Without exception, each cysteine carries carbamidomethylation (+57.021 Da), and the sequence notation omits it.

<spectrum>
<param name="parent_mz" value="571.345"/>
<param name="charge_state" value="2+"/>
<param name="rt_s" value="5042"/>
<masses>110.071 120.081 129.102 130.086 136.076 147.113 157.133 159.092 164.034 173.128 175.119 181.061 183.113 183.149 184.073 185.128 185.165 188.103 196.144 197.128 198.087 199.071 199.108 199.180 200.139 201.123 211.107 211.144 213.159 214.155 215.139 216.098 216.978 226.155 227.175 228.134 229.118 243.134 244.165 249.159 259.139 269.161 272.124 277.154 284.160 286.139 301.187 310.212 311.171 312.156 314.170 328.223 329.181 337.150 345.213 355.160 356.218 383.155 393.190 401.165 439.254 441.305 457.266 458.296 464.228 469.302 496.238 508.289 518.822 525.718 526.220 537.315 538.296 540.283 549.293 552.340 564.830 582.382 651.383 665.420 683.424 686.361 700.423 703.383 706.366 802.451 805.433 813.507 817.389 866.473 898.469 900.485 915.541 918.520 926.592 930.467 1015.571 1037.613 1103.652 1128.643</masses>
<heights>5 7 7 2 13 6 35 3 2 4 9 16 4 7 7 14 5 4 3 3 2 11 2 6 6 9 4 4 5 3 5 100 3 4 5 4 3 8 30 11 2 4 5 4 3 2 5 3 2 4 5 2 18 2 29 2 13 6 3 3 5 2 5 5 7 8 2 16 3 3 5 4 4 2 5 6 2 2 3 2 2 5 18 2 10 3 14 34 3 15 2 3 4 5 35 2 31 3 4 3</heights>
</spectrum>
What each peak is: y1+ (147.113), y2+ (244.165), y3+ (345.213), y4+ (458.296), y6+ (700.423), y7+ (813.507), y8+ (926.592), b2+ (216.098), b3+ (329.181), y1-H2O+ (129.102), y1-NH3+ (130.086), y2-H2O+ (226.155), y9-H2O++ (518.822), b2-H2O+ (198.087), b2-NH3+ (199.071), b3-H2O+ (311.171), b3-NH3+ (312.156), a2+ (188.103), a3+ (301.187), int(LIT-H2O) (310.212), int(LIT) (328.223), int(ILE) (356.218), int(ELIT) (457.266), int(ILEL) (469.302)
Putative peptide: SQILELITPK (confident, 99%)
Modifications: none
Theoretical neutral mass: 1140.6754 Da
Matched intensity: 45%
Organism: Phaffia rhodozyma
Measured neutral mass: 1140.675 Da

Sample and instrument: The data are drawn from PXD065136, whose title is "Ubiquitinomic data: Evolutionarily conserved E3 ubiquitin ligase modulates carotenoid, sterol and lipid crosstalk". The sample was prepared from Phaffia rhodozyma. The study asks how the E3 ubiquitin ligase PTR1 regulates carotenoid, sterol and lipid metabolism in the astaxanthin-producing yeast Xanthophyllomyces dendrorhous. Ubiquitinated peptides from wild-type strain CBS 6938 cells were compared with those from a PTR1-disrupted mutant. Sample conditions: strain: CBS 6938; genotype: wild type; material: cells; time: 12 h culture; extract: K-ε-GG ubiquitin remnant peptide enrichment. The protease used was trypsin. Recorded with HCD fragmentation (instrument: Q Exactive HF-X).